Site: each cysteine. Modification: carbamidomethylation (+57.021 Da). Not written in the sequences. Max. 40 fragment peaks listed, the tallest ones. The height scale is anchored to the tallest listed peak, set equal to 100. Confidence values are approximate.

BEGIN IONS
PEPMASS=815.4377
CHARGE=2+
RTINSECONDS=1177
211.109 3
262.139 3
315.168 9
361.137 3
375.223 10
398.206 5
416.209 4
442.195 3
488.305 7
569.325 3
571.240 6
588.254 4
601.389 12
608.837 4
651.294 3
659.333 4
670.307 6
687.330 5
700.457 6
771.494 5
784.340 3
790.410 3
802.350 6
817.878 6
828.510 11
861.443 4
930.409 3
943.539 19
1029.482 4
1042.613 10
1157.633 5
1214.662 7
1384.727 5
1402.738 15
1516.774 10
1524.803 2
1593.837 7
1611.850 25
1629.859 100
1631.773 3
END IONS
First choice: LNSTGDVDGAVLILDK - 99%
Mods: none
Molecular formula: C70H120N18O26
Bond coverage: 14 of 15
Measured neutral mass: 1628.861 Da
Residues whose order the peaks leave open: D15-K16
Assignments: 211.109 = b2-NH3 | 262.139 = y2 | 315.168 = b3 | 361.137 = int(STGD) | 375.223 = y3 | 398.206 = b4-H2O | 416.209 = b4 | 488.305 = y4 | 571.240 = b6-NH3 | 588.254 = b6 | 601.389 = y5 | 659.333 = a7 | 670.307 = b7-NH3 | 687.330 = b7 | 700.457 = y6 | 771.494 = y7 | 784.340 = b8-H2O | 802.350 = b8 | 828.510 = y8 | 930.409 = b10 | 943.539 = y9 | 1029.482 = b11 | 1042.613 = y10 | 1157.633 = y11 | 1214.662 = y12 | 1384.727 = y14-H2O | 1402.738 = y14 | 1516.774 = y15 | 1629.859 = parent

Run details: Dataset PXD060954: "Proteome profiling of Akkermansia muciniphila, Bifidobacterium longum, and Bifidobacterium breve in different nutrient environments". Sampled organism(s): Akkermansia muciniphila ATCC BAA-835. Proteins were subjected to digestion with trypsin. Mass spectrometer used: timsTOF Pro.